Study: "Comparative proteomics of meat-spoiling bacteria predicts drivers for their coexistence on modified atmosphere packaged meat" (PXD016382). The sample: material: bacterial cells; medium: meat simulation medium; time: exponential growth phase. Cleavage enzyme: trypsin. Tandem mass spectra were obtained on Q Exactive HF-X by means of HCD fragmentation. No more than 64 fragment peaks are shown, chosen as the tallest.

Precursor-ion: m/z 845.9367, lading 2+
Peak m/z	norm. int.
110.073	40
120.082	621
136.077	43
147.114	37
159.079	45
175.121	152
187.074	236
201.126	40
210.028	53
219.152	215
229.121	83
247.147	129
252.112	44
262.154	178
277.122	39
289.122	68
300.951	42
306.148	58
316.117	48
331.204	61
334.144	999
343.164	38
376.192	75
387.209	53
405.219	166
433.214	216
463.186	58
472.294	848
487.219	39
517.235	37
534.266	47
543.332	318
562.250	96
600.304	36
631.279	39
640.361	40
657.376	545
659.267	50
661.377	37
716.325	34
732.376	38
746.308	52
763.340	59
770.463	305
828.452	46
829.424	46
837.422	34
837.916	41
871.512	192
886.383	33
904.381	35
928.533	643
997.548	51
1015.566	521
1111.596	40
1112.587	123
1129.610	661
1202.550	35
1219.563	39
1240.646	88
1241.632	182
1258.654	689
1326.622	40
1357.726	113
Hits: {"GEFVENSGTINAPISR": 0.99}
Modifications: none | Molecular formula: C72H115N21O26 | Calculated monoisotopic mass: 1689.8322 Da | Mass error: +15.7 ppm | Intensity explained: 88% | Cleavages seen: 13 of 15 | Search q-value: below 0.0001 | Precursor neutral mass: 1689.859 Da | Order taken from the database: G1-E2, P13-I14
Assigned peaks:
m/z 334.14: b3
m/z 472.29: y4
m/z 1258.65: y12
m/z 1129.61: y11
m/z 928.53: y9
m/z 120.08: immonium F
m/z 657.38: y6
m/z 1015.57: y10
m/z 543.33: y5
m/z 770.46: y7
m/z 187.07: b2
m/z 433.21: b4
m/z 219.15: int. FV-CO
m/z 871.51: y8
m/z 1241.63: y12-NH3
m/z 262.15: y2
m/z 405.22: a4
m/z 175.12: y1
m/z 247.15: int. FV
m/z 1112.59: y11-NH3
m/z 1357.73: y13
m/z 1240.65: y12-H2O
m/z 229.12: int. VE
m/z 376.19: int. EFV
m/z 763.34: b7
m/z 306.15: a3
m/z 746.31: b7-NH3
m/z 997.55: y10-H2O
m/z 159.08: a2
m/z 837.92: precursor-NH3^2 M+1
m/z 201.13: int. IS
m/z 1111.60: y11-H2O
m/z 277.12: int. EF
m/z 343.16: int. VEN
m/z 1202.55: b12-NH3
m/z 904.38: b9-NH3
m/z 837.42: precursor-NH3^2